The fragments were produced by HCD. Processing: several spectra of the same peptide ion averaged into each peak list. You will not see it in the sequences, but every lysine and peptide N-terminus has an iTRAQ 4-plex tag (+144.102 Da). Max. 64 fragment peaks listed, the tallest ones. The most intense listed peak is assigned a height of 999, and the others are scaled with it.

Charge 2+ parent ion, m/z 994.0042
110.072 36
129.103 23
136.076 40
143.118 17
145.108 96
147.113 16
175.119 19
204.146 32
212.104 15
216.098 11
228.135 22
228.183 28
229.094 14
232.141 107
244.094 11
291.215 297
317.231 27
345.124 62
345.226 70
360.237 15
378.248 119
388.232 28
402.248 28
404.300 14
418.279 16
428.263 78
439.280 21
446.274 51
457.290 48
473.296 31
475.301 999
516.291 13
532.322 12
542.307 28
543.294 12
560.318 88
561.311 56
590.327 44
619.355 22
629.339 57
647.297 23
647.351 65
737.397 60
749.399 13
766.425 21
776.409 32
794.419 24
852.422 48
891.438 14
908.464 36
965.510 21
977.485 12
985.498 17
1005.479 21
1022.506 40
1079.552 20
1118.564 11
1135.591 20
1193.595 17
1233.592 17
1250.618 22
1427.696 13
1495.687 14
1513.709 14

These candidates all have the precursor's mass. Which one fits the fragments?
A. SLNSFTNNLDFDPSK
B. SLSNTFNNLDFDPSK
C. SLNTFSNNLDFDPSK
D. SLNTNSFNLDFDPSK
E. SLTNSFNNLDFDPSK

The answer is SLTNSFNNLDFDPSK, option E.

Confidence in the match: 99%
Peak annotations:
291.215  y(1)
378.248  y(2)
475.301  y(3)
590.327  y(4)
737.397  y(5)
852.422  y(6)
965.510  y(7)
1079.552  y(8)
1193.595  y(9)
1427.696  y(11)
232.141  b(1)
345.226  b(2)
446.274  b(3)
560.318  b(4)
647.351  b(5)
794.419  b(6)
908.464  b(7)
1022.506  b(8)
1135.591  b(9)
1250.618  b(10)
360.237  y(2)-H2O
457.290  y(3)-H2O
428.263  b(3)-H2O
542.307  b(4)-H2O
543.294  b(4)-NH3
629.339  b(5)-H2O
776.409  b(6)-H2O
891.438  b(7)-NH3
1005.479  b(8)-NH3
1118.564  b(9)-NH3
1233.592  b(10)-NH3
1495.687  b(12)-NH3
204.146  a(1)
317.231  a(2)
418.279  a(3)
532.322  a(4)
619.355  a(5)
766.425  a(6)
985.498  p-NH3(2+)
216.098  int(TN)
228.135  int(NL)
229.094  int(NN)
145.108  tag ion
561.311  b(4) M+1